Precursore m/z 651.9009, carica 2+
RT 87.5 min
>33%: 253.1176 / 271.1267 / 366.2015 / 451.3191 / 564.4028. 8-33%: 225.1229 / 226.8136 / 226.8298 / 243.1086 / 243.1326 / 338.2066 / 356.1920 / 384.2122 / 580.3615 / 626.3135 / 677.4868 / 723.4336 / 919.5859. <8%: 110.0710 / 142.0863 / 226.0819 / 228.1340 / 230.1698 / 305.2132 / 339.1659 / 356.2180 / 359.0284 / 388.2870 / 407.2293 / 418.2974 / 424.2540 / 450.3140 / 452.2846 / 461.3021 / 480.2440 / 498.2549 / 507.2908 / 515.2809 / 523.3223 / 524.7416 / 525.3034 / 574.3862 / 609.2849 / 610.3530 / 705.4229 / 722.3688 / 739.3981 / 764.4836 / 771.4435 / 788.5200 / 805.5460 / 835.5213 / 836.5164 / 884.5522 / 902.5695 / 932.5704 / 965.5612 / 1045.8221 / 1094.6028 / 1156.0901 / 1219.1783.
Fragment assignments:
* 451.3191 = y1
* 564.4028 = y2
* 677.4868 = y3
* 805.5460 = y4
* 498.2549 = b4
* 626.3135 = b5
* 739.3981 = b6
* 788.5200 = y4-17
* 480.2440 = b4-18
* 609.2849 = b5-17
* 722.3688 = b6-17
* 305.2132 = intact tag
Sequences that fit:
1) [Acetyl]-NELVQILK[TMTpro] (confidence 0.98)
Formula: C53[13C]7H104N12[15N]2O17; Calculated mass: 1301.7879 Da; Mass error: -0.5 ppm; Backbone bonds with an ion: 4 of 7; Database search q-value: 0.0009; Observed mass: 1301.787 Da; Order not fixed by the main ion series: N1-V4

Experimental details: Digestion enzyme: trypsin. The instrument was Orbitrap Fusion Lumos.